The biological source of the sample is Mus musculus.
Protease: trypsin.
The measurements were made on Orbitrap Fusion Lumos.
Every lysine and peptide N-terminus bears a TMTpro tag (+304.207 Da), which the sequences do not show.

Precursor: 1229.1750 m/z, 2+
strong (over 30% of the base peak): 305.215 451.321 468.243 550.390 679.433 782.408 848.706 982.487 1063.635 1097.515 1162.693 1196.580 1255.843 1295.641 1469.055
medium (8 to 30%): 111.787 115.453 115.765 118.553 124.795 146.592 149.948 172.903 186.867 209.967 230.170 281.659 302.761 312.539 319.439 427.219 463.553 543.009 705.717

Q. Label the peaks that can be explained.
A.
mz,ion
451.321,y1
550.390,y2
679.433,y3
1063.635,y7
468.243,b1
782.408,b4
982.487,b6
1097.515,b7
1196.580,b8
1295.641,b9
305.215,whole tag

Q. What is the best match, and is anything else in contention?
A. {"M[Dioxidation]SINAEDVVVGDLVEVK": "90%"}

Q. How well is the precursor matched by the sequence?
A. Calculation gives m/z 1229.1737, hence an error of +1.0 ppm.

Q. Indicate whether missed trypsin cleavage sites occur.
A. None were missed.

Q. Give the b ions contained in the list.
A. b1, b4, b6, b7, b8 and b9.